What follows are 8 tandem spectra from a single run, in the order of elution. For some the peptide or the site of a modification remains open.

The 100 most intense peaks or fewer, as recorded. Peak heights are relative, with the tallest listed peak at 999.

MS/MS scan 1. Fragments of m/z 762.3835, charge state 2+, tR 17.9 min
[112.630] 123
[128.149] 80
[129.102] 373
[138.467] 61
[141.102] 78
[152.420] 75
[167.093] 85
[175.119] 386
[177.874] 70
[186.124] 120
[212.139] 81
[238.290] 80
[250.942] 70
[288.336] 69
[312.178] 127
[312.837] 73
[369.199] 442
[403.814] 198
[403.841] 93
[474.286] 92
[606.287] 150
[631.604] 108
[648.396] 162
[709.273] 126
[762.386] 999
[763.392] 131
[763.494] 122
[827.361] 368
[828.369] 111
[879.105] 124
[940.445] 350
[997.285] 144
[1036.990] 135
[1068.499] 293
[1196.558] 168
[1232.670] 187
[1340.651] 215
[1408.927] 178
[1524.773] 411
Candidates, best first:
* KAQQQIEEAEH[Carbamidomethyl]R: 0.70
* something unlisted: 0.30
Identified fragments: 175.119 y1; 369.199 y2; 827.361 y6; 828.369 y6 isotope; 940.445 y7; 1068.499 y8; 1196.558 y9

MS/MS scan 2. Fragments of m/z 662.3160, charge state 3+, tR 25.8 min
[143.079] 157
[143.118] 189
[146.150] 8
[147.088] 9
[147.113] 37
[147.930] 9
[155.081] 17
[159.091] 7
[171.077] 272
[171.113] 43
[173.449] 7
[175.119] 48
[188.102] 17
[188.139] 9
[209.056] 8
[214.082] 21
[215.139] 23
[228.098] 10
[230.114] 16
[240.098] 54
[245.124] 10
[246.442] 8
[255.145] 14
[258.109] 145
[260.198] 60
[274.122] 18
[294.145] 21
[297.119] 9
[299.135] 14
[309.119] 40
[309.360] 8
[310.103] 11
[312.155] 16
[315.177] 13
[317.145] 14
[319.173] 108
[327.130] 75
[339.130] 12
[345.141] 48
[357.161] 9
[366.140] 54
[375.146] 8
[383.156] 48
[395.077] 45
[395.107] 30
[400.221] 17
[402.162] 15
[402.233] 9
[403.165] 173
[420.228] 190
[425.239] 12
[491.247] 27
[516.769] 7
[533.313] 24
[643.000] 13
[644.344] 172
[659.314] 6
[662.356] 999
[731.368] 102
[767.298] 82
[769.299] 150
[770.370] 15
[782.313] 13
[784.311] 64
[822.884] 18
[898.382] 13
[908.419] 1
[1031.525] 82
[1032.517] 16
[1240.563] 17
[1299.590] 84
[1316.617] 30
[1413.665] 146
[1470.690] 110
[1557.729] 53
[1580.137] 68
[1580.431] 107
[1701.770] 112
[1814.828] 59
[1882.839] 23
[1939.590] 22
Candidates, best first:
* GLP[Oxidation]GSSGPP[Oxidation]GDSGRP[Oxidation]GLEGSR: 0.75
* something unlisted: 0.25
Identified fragments: 143.118 a2; 171.113 b2; 175.119 y1; 240.098 int(P[Oxidation]GS-H2O); 245.124 y2-NH3; 258.109 int(P[Oxidation]GS); 319.173 y3; 345.141 int(P[Oxidation]GSS); 383.156 int(PP[Oxidation]GD); 402.162 int(P[Oxidation]GSSG); 731.368 y7; 770.370 y16-H2O++; 822.884 y17++; 1031.525 y10; 1299.590 y13-NH3; 1316.617 y13; 1413.665 y14; 1470.690 y15; 1557.729 y16; 1701.770 y18; 1814.828 y19

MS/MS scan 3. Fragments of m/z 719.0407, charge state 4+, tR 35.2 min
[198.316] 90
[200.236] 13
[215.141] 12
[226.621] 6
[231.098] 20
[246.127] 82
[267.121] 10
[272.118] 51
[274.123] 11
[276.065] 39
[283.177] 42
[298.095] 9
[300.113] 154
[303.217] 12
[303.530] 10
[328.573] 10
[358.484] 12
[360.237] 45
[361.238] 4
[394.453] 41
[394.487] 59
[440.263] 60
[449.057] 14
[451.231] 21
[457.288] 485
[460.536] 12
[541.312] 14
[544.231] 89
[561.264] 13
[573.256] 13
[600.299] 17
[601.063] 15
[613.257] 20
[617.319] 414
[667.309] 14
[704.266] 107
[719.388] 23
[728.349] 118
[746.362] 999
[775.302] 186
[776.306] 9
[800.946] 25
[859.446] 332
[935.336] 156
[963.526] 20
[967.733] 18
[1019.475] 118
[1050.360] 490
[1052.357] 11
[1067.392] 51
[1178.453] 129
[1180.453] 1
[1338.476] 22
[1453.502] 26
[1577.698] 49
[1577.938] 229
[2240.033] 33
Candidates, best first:
* C[Pyro-carbamidomethyl]RPFC[Carbamidomethyl]AC[Carbamidomethyl]DKC[Carbamidomethyl]DTEGNC[Carbamidomethyl]IEC[Carbamidomethyl]PGKR: 0.75
* something unlisted: 0.25
Identified fragments: 231.098 int(TE); 246.127 int(C[Carbamidomethyl]I-CO); 272.118 a2; 274.123 int(C[Carbamidomethyl]I); 276.065 int(C[Carbamidomethyl]D); 283.177 int(PGK); 300.113 b2; 303.217 y2; 360.237 y3; 361.238 y3 isotope; 440.263 y4-NH3; 457.288 y4; 544.231 b4; 561.264 int(RPFC[Carbamidomethyl]); 600.299 y5-NH3; 617.319 y5; 704.266 b5; 728.349 y6-H2O; 746.362 y6; 775.302 b6; 776.306 b6 isotope; 859.446 y7; 935.336 b7; 1019.475 y8; 1050.360 b8; 1178.453 b9; 1338.476 b10; 1453.502 b11

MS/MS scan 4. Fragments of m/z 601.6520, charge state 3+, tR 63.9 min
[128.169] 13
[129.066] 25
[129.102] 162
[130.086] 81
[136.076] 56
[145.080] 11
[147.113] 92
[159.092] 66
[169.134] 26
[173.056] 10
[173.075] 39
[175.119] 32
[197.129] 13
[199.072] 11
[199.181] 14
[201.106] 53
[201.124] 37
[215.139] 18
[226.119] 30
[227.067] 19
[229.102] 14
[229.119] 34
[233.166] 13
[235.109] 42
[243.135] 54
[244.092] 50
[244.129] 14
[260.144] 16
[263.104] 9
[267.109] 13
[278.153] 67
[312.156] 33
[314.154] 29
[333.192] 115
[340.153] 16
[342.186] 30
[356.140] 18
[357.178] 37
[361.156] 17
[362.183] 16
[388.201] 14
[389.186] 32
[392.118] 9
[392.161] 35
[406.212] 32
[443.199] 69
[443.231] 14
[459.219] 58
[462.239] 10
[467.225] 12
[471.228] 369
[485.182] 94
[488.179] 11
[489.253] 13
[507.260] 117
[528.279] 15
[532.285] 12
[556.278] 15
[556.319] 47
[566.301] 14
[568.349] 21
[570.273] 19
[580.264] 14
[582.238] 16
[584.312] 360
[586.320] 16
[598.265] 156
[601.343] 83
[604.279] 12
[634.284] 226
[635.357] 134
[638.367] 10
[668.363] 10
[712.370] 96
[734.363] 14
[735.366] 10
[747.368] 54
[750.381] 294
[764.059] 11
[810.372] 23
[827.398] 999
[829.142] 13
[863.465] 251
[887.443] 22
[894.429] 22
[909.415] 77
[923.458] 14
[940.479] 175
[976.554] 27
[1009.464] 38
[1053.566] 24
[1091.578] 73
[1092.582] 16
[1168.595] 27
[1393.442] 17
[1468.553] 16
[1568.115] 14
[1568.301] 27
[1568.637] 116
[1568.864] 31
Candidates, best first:
* M[Oxidation]VLE[Dehydrated]LQDLLDKTQMK: 0.65
* something unlisted: 0.35
Identified fragments: 129.102 y1-H2O; 130.086 y1-NH3; 147.113 y1; 201.124 int(DL-CO); 229.102 b2-H2O; 229.119 int(DL); 244.092 int(QD); 244.129 int(DK); 260.144 y2-H2O; 278.153 y2; 342.186 b3-H2O; 357.178 int(LQD); 361.156 int(TQM); 388.201 y3-H2O; 389.186 y3-NH3; 406.212 y3; 443.231 a4; 471.228 b4; 489.253 y4-H2O; 507.260 y4; 556.319 a5; 566.301 b5-H2O; 584.312 b5; 635.357 y5; 712.370 b6; 750.381 y6; 810.372 b7-NH3; 827.398 b7; 863.465 y7; 923.458 b8-NH3; 940.479 b8; 976.554 y8; 1053.566 b9; 1091.578 y9; 1092.582 y9 isotope; 1168.595 b10

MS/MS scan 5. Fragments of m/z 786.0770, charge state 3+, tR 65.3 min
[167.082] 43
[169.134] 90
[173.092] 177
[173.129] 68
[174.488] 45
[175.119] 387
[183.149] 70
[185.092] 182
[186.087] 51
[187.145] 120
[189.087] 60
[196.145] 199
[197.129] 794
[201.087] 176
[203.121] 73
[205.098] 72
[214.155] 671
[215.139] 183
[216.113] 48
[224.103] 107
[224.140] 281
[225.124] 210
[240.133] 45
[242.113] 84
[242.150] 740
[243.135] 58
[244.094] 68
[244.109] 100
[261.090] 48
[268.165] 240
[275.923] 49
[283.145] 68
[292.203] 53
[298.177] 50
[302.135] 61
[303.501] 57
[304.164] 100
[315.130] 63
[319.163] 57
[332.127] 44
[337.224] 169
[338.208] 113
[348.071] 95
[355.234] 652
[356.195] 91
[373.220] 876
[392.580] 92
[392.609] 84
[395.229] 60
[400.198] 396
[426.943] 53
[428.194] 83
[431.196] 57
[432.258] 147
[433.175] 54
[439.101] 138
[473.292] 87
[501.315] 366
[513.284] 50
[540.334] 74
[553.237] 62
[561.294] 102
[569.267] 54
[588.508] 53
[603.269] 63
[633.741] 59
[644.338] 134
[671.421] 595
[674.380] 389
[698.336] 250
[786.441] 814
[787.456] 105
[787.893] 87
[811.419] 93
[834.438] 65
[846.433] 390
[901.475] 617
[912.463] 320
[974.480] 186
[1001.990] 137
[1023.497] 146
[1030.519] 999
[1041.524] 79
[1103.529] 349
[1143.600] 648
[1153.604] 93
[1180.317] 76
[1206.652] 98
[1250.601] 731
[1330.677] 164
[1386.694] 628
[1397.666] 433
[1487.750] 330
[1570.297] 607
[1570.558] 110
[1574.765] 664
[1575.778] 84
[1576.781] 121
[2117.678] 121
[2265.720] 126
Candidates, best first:
* QLLPSGWSTGWLEDDAVKPTR: 0.90
Monoisotopic mass: 2355.1859 Da | Matched intensity: 45% | Source protein: Serine/threonine kinase (A0A3Q0KQ72) | Residues: 2978-2998 | Residues whose order the peaks leave open: Q1-L2, P4-W7, G10-W11, A16-V17, P19-T20
Identified fragments: 167.082 int(PS-H2O); 175.119 y1; 185.092 int(PS); 189.087 int(ST); 214.155 a2; 215.139 int(LE-CO); 216.113 int(GW-CO); 224.103 int(PSG-H2O); 224.140 b2-H2O; 225.124 b2-NH3; 242.113 int(PSG); 242.150 b2; 243.135 int(LE); 244.109 int(GW); 298.177 int(LPS); 337.224 b3-H2O; 338.208 b3-NH3; 355.234 b3; 356.195 y3-NH3; 373.220 y3; 428.194 int(PSGW); 501.315 y4; 671.421 y6; 787.893 y14++; 901.475 y8; 1030.519 y9; 1143.600 y10; 1386.694 y12; 1487.750 y13

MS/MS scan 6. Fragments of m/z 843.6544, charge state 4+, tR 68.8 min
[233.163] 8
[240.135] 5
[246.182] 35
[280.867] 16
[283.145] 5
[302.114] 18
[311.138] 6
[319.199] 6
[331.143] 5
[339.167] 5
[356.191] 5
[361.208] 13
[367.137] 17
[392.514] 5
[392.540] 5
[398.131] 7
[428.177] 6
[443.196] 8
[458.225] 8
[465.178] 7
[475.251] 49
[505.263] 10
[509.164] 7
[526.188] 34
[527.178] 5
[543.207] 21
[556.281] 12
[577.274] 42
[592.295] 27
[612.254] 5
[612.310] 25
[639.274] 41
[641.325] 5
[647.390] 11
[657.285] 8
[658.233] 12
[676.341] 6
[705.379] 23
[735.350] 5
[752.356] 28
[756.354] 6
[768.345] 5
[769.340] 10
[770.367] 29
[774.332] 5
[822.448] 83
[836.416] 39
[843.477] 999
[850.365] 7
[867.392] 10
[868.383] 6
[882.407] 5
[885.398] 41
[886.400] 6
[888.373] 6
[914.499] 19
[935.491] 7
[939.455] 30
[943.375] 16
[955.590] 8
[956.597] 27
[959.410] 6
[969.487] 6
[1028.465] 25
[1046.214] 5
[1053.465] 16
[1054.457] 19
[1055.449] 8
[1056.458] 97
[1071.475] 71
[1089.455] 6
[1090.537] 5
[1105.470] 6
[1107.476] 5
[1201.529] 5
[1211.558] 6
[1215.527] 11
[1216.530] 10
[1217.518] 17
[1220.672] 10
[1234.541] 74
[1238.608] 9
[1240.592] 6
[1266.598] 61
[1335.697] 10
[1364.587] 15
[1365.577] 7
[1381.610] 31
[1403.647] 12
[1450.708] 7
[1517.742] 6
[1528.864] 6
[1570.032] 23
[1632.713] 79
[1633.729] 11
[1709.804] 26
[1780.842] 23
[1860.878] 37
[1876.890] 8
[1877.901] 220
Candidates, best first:
* EN[Deamidated]GNQLIDWYFIPAGSDDDREIPLHNDVK: 0.80
* ENGN[Deamidated]QLIDWYFIPAGSDDDREIPLHNDVK: 0.10
Identified fragments (top candidate): 246.182 y2; 283.145 int(YF-CO); 302.114 int(DW); 311.138 int(YF); 356.191 int(NQL); 361.208 y3; 367.137 int(HND); 398.131 b4-H2O; 428.177 int(PAGSD); 458.225 y4-NH3; 465.178 int(DWY); 475.251 y4; 526.188 b5-H2O; 527.178 b5-NH3; 543.207 int(PAGSDD); 577.274 int(PLHND); 612.310 y5; 639.274 b6-H2O; 657.285 b6; 676.341 int(PLHNDV); 752.356 b7-H2O; 770.367 b7; 822.448 y7; 867.392 b8-H2O; 882.407 y16-NH3++; 885.398 b8; 886.400 b8 isotope; 939.455 y17++; 1053.465 b9-H2O; 1054.457 b9-NH3; 1071.475 b9; 1217.518 b10-NH3; 1220.672 y10; 1234.541 b10; 1335.697 y11; 1364.587 b11-NH3; 1381.610 b11; 1709.804 y15; 1780.842 y16; 1860.878 y17-NH3; 1877.901 y17

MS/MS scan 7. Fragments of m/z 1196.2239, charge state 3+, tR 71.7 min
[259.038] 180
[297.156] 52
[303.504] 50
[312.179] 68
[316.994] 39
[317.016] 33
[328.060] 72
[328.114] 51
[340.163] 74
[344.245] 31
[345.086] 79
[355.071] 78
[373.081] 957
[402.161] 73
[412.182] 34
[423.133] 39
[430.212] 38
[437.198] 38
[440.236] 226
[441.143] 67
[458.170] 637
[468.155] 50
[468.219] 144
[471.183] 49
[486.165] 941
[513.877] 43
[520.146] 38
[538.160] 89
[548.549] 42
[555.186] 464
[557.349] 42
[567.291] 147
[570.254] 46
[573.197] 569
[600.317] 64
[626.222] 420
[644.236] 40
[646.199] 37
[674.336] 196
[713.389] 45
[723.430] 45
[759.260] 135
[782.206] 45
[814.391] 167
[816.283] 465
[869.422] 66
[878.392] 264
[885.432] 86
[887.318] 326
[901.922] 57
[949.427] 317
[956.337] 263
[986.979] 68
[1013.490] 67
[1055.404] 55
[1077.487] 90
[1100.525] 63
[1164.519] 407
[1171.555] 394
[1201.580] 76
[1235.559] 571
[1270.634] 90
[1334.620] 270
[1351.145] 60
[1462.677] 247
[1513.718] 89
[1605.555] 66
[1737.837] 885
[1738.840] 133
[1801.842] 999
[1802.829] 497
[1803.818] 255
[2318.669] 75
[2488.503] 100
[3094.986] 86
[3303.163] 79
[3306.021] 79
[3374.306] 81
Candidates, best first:
* C[Pyro-carbamidomethyl]DNLSADGASVIGLQMGLPQNQVASQAGM[Oxidation]SFGAHR: 0.75
* something unlisted: 0.25
Identified fragments: 259.038 b2; 312.179 y2; 340.163 int(PQN); 345.086 a3; 355.071 b3-H2O; 373.081 b3; 430.212 int(GLQM); 440.236 y4; 458.170 a4; 468.155 b4-H2O; 468.219 int(PQNQ); 486.165 b4; 555.186 b5-H2O; 567.291 int(PQNQV); 573.197 b5; 626.222 b6-H2O; 644.236 b6; 674.336 y6; 759.260 b7; 814.391 y8-CH4SO; 816.283 b8; 878.392 y8; 885.432 y9-CH4SO; 887.318 b9; 949.427 y9; 956.337 b10-H2O; 1013.490 y10-CH4SO; 1055.404 b11-H2O; 1077.487 y10; 1100.525 y11-CH4SO; 1164.519 y11; 1171.555 y12-CH4SO; 1235.559 y12; 1270.634 y13-CH4SO; 1334.620 y13; 1462.677 y14; 1737.837 y17-CH4SO; 1738.840 y17-CH4SO isotope; 1801.842 y17

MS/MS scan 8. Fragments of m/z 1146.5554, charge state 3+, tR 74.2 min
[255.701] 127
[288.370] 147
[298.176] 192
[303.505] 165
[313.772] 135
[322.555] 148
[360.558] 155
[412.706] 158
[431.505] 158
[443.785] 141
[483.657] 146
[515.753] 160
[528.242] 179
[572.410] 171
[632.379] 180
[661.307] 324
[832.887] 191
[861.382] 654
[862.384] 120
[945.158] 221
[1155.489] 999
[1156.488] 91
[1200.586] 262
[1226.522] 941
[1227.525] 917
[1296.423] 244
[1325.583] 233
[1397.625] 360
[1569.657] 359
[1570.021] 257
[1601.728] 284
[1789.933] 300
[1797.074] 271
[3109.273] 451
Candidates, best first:
* ANLGGDPHSGPPGAATSIGSPLSAVAYMAEGWQDR: 0.60
* something unlisted: 0.40
Identified fragments: 298.176 int(SPL); 528.242 b6; 661.307 y5; 861.382 y7; 862.384 y7 isotope; 1155.489 y9; 1156.488 y9 isotope; 1226.522 y10; 1227.525 y10 isotope; 1325.583 y11

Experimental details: Sample from Schistosoma mansoni. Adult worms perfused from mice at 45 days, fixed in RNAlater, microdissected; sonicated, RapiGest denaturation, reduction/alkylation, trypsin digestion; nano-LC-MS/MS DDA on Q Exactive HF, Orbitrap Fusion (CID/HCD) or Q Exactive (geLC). Experimental condition: material: esophageal fragment; time: adult, 45 days after mouse infection. The digesting enzyme was trypsin.